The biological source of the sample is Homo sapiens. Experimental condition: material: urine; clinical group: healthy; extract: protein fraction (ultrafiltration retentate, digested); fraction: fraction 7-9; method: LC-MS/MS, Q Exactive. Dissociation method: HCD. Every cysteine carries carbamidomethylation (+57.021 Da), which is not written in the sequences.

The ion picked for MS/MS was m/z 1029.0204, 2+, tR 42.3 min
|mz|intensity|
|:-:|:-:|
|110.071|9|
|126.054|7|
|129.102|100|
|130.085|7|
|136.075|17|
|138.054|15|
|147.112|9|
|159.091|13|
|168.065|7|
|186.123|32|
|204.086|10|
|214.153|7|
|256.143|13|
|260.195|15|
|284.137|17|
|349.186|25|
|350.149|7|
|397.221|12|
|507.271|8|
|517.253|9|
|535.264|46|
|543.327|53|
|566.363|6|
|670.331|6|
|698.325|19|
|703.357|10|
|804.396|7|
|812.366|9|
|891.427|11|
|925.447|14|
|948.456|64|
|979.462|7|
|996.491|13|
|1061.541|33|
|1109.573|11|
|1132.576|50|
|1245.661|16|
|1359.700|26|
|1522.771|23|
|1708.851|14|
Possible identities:
1. YGKWYNLAIGSTCPWLK, probability 0.99
Monoisotopic mass: 2056.0241 Da | Mass error: +1.1 ppm | Protein match: Protein AMBP (AMBP, P02760) | Protein positions: 41-57
What each peak is: 147.112 y1, 260.195 y2, 543.327 y4, 703.357 y5, 804.396 y6, 891.427 y7, 948.456 y8, 1061.541 y9, 1132.576 y10, 1245.661 y11, 1359.700 y12, 1522.771 y13, 1708.851 y14, 349.186 b3, 535.264 b4, 698.325 b5, 812.366 b6, 925.447 b7, 996.491 b8, 1109.573 b9, 129.102 y1-H2O, 130.085 y1-NH3, 517.253 b4-H2O, 979.462 b8-NH3, 507.271 a4, 670.331 a5, 186.123 GK internal, 256.143 PW-CO internal, 284.137 PW internal, 350.149 WY internal, 397.221 PWL internal, 136.075 Y immonium, 159.091 W immonium